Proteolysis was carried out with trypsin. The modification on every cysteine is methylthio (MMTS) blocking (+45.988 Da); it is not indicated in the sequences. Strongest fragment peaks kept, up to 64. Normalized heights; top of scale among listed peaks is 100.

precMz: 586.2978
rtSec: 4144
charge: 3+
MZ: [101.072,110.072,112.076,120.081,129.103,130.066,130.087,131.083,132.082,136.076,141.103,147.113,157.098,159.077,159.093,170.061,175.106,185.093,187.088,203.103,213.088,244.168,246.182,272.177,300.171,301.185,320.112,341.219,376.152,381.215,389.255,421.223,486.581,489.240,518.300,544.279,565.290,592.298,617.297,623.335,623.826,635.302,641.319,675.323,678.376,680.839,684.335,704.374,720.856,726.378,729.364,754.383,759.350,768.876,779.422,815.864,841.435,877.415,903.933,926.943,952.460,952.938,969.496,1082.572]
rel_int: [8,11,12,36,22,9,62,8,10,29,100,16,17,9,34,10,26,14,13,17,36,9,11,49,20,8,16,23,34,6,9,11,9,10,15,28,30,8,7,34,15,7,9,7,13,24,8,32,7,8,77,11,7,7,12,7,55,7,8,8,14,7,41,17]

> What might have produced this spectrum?
1) IWPDYLQHWETLR (prob. 0.99)

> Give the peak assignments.
101.072 (imm(Q)), 110.072 (imm(H)), 136.076 (imm(Y)), 159.093 (imm(W)), 272.177 (a_2), 300.171 (b_2), 376.152 (int PDY), 389.255 (y_3), 421.223 (y_6++), 486.581 (y_11+++), 489.240 (int PDYL), 518.300 (y_4), 565.290 (int LQHW), 617.297 (int PDYLQ), 623.335 (y_9++), 675.323 (b_5), 680.839 (y_10++), 704.374 (y_5), 720.856 (y_11-NH3++), 729.364 (y_11++), 841.435 (y_6), 952.460 (y_7-NH3), 969.496 (y_7), 1082.572 (y_8)